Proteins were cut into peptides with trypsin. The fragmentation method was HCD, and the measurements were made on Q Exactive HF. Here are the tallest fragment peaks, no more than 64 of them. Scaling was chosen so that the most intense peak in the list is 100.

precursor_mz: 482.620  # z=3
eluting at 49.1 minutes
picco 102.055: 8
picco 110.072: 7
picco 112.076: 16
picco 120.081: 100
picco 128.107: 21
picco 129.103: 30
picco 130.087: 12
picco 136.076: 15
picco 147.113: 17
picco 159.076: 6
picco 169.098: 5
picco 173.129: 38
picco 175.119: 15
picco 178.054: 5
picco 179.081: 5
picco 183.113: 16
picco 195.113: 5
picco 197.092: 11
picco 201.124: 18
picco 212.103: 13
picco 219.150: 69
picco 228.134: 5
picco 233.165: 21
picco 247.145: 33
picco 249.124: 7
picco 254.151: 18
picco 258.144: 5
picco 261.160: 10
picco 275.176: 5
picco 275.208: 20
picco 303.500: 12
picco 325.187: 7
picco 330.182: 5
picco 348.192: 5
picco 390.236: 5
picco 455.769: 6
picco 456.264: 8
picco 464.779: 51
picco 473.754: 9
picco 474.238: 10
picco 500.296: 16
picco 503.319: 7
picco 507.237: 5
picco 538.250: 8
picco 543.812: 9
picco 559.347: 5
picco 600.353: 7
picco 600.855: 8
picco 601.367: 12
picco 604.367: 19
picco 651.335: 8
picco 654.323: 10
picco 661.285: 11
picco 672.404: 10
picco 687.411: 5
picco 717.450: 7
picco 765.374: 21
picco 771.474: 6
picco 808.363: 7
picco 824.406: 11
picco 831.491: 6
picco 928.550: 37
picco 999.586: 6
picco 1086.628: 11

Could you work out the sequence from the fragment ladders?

With m/z 482.620 and charge 3+, the precursor has a neutral mass of 1444.838 Da.

The y series is read from the C-terminus and starts from water plus a proton (19.018):
y1 147.113: +128.095 = K
y2 275.208: +128.095 = K
y3 390.236: +115.028 = D
y4 503.319: +113.083 = L/I
y5 604.367: +101.048 = T
y6 717.450: +113.083 = L/I
y7 831.491: +114.041 = N
y8 928.550: +97.059 = P
y9 999.586: +71.036 = A
Difference between MH+ and the last y ion: 446.26 = a stretch of undetermined residues

What the steps support is {446.26}APNLTLDKK; they leave the rest open. Leu and Ile weigh the same, so both are written L.

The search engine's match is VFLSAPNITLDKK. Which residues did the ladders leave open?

VFLS accounts for the 446.26 gap (calc. 446.253).
Its calculated mass is 1444.829 Da, and the precursor gives 1444.838.

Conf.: very high, 99%
Peak identities: 120.081: F immonium, 129.103: y1-18, 130.087: y1-17, 147.113: y1, 159.076: internal SA, 169.098: internal AP, 173.129: internal LS-28, 183.113: internal LS-18, 201.124: internal LS, 212.103: internal PN, 219.150: a2, 228.134: internal NI, 233.165: internal FL-28, 247.145: b2, 261.160: internal FL, 275.208: y2, 325.187: internal PNI, 330.182: internal FLS-18, 348.192: internal FLS, 390.236: y3, 455.769: y8-18^2, 456.264: y8-17^2, 464.779: y8^2, 500.296: y9^2, 503.319: y4, 543.812: y10^2, 600.353: y11^2, 600.855: y11^2+i, 604.367: y5, 717.450: y6, 831.491: y7, 928.550: y8, 999.586: y9